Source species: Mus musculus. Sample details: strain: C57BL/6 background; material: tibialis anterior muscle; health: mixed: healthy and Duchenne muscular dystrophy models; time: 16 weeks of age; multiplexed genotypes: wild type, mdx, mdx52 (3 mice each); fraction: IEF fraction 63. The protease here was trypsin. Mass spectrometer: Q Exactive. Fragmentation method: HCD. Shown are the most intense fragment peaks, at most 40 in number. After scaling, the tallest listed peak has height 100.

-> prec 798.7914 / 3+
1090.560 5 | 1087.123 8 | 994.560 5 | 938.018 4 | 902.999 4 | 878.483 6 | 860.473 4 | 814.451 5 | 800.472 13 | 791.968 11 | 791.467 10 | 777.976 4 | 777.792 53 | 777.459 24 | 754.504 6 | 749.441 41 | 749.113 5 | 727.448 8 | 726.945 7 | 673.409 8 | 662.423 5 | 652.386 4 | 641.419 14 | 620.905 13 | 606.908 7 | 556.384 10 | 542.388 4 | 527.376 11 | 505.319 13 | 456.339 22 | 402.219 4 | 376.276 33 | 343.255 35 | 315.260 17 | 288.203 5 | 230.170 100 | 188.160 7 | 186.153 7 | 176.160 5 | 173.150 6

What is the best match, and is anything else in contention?
#1 (tmt)-LLANLK(tmt)EM(ox)EEPFEK(tmt) (confident)

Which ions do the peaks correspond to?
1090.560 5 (y7-CH4SO) | 1087.123 8 (unknown) | 994.560 5 (unknown) | 938.018 4 (unknown) | 902.999 4 (unknown) | 878.483 6 (y5) | 860.473 4 (y5-H2O) | 814.451 5 (unknown) | 800.472 13 (unknown) | 791.968 11 (unknown) | 791.467 10 (unknown) | 777.976 4 (unknown) | 777.792 53 (precursor-CH4SO^3+i) | 777.459 24 (precursor-CH4SO^3) | 754.504 6 (b5) | 749.441 41 (y4) | 749.113 5 (unknown) | 727.448 8 (unknown) | 726.945 7 (unknown) | 673.409 8 (unknown) | 662.423 5 (unknown) | 652.386 4 (y3) | 641.419 14 (b4) | 620.905 13 (b7^2) | 606.908 7 (unknown) | 556.384 10 (b6^2) | 542.388 4 (unknown) | 527.376 11 (b3) | 505.319 13 (y2) | 456.339 22 (b2) | 402.219 4 (unknown) | 376.276 33 (y1) | 343.255 35 (b1) | 315.260 17 (a1) | 288.203 5 (unknown) | 230.170 100 (whole tag) | 188.160 7 (unknown) | 186.153 7 (unknown) | 176.160 5 (unknown) | 173.150 6 (unknown)

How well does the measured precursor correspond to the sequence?
Referenced to the computed m/z of 798.7901, the error is +1.6 ppm.

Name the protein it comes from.
Adenylosuccinate lyase (Adsl, P54822), residues 271 to 284.

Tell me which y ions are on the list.
y1, y2, y3, y4 and y5.

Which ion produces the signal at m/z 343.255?
Ion b1 is the peak at m/z 343.255: the first residue (L), charge 1+.